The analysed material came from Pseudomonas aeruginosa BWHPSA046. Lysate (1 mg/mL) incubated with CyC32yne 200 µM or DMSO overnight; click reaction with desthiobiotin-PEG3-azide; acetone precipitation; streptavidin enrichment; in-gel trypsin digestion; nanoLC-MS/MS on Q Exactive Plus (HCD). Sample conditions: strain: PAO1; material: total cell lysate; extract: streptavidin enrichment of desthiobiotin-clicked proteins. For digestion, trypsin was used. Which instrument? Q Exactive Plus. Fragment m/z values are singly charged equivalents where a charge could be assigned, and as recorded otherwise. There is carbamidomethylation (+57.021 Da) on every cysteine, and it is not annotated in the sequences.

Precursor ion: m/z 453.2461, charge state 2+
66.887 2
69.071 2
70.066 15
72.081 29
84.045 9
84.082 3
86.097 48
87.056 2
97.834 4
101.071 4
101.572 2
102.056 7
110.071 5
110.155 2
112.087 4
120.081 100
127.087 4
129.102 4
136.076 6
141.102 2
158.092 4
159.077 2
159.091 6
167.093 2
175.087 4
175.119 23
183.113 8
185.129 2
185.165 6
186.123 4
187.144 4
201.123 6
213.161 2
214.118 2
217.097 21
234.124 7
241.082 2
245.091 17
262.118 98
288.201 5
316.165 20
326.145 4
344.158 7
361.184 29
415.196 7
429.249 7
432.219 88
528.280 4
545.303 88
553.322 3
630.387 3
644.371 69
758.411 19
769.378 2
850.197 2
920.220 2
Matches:
1. FNVLAGER (very strong, 99%)
Elemental formula: C40H64N12O12 | Monoisotopic mass: 904.4767 Da | Precursor error: +1.1 ppm | Share of listed intensity explained: 81% | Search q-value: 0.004 | Observed mass: 904.478 Da
Annotated peaks: V immonium (72.081); E-H2O immonium (84.045); L/I immonium (86.097); N immonium (87.056); E immonium (102.056); R-NH3 immonium (112.087); F immonium (120.081); y1-NH3 (158.092); y1 (175.119); internal LA (185.129); internal VL-CO (185.165); internal NV-CO (186.123); internal VL (213.161); internal NV (214.118); a2 (234.124); b2-NH3 (245.091); b2 (262.118); b3-NH3 (344.158); b3 (361.184); y4-NH3 (415.196); y4 (432.219); b5-NH3 (528.280); b5 (545.303); y6 (644.371); y7 (758.411)